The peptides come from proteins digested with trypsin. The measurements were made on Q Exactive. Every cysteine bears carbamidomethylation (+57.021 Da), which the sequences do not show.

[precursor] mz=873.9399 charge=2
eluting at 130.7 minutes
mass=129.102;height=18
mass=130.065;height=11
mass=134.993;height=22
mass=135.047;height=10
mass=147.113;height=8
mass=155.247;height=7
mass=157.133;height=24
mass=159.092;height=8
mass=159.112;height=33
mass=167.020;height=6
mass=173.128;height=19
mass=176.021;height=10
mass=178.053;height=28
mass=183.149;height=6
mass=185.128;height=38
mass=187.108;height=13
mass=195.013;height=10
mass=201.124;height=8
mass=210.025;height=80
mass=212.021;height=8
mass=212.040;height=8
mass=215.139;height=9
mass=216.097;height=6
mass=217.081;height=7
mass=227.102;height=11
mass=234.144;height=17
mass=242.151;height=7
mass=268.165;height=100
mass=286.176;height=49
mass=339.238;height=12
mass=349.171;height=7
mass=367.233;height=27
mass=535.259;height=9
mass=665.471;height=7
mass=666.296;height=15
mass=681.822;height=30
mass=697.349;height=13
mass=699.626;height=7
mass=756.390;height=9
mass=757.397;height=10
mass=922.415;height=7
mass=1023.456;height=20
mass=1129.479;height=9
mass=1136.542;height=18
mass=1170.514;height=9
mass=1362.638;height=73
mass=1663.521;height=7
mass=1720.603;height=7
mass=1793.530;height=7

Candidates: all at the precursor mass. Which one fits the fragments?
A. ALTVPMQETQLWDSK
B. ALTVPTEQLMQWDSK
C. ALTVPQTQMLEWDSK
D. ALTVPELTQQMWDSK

Final answer: D, ALTVPELTQQMWDSK.

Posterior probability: 99%
Marked peaks: 129.102 is y1-18 | 147.113 is y1 | 157.133 is a2 | 159.092 is imm(W) | 173.128 is internal TV-28 | 185.128 is b2 | 201.124 is internal TV | 215.139 is internal LT | 227.102 is internal PE | 234.144 is y2 | 268.165 is b3-18 | 286.176 is b3 | 349.171 is y3 | 367.233 is b4-18 | 666.296 is y5 | 681.822 is y11(2+) | 697.349 is internal PELTQQ | 922.415 is y7 | 1023.456 is y8 | 1136.542 is y9 | 1362.638 is y11